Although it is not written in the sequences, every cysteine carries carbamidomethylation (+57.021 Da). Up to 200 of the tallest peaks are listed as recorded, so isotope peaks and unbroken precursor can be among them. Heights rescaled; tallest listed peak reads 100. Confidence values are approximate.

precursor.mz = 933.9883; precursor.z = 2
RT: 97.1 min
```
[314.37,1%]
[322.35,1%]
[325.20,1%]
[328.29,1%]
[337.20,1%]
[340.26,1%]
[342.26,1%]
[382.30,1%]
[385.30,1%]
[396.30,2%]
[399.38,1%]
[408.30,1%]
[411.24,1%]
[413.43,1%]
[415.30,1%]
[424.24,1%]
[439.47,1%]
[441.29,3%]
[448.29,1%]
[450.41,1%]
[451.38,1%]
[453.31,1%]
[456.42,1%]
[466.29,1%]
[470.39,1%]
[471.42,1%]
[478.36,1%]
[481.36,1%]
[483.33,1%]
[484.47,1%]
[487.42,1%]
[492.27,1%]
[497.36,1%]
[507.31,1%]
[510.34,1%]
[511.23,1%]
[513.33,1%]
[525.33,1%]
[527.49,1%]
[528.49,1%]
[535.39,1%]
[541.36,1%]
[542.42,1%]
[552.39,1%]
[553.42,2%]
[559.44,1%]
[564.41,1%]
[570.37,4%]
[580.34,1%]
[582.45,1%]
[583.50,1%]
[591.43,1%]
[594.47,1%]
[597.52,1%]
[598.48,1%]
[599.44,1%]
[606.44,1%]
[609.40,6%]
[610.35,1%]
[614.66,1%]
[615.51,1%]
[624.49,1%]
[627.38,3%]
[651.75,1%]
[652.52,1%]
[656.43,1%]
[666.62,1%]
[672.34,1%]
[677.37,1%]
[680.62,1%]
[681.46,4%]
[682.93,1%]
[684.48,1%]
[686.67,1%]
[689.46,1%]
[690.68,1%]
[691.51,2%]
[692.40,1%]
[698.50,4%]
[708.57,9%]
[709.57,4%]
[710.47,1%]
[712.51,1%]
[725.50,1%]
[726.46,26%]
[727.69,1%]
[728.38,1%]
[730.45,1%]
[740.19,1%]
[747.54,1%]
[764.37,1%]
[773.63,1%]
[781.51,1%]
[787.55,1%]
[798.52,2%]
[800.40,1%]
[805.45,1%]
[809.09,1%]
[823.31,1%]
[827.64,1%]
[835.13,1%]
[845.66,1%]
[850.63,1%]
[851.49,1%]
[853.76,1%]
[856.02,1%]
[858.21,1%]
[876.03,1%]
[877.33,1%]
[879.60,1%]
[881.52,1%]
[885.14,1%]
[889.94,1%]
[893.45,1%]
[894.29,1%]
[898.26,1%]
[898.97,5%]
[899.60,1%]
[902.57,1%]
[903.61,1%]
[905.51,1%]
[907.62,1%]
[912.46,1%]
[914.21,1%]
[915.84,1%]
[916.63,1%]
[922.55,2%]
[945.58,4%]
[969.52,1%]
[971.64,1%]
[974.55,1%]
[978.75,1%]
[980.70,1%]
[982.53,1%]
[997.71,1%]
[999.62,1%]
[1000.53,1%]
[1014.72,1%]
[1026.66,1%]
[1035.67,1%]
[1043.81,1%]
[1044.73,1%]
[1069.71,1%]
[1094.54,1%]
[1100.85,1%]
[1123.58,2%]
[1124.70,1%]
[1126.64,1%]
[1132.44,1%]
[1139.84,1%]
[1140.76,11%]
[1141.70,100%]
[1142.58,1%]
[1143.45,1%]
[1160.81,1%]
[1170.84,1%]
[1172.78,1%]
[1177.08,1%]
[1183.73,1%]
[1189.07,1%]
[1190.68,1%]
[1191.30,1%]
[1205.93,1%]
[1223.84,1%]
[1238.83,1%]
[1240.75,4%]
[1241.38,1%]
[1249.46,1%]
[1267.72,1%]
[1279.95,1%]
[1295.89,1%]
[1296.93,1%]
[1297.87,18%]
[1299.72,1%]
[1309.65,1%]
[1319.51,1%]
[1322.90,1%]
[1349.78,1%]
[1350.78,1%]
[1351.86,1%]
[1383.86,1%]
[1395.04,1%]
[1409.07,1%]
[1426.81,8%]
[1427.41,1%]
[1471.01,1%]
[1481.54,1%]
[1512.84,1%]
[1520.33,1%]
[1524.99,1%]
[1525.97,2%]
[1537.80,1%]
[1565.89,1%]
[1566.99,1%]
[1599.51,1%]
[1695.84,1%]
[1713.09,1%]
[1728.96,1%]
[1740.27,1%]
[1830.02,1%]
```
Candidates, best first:
#1 GGQVVEGVPVFNTVEEAK(+8) (confidence 99%)
Formula: C76[13C]6H131N19[15N]2O28
Monoisotopic mass: 1865.9614 Da
Bond coverage: 7 of 17
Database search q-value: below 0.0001
Source protein: Succinate--CoA ligase [ADP-forming] subunit alpha (sucD, P66866)
Location: 44-61
Order not fixed by the main ion series: G1-V4, P9-V10, N12-K18
Fragment annotation:
- 798.52: y7
- 945.58: y8
- 1141.70: y10
- 1240.75: y11
- 1297.87: y12
- 1426.81: y13
- 1525.97: y14
- 441.29: b5
- 570.37: b6
- 627.38: b7
- 726.46: b8
- 553.42: b6-NH3
- 609.40: b7-H2O
- 708.57: b8-H2O
- 698.50: a8
- 1142.58: y10+i

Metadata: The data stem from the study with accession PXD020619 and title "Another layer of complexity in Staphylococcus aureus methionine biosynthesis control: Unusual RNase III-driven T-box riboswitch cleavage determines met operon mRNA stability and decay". The sample comes from Staphylococcus aureus subsp. aureus str. Newman. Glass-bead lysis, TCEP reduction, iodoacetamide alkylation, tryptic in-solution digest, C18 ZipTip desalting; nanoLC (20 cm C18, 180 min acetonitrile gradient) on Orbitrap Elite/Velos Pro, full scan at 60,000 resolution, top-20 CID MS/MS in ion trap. Cleavage enzyme: trypsin. Method used for fragmentation: CID. Expect fragment mass errors of up to 0.5 m/z.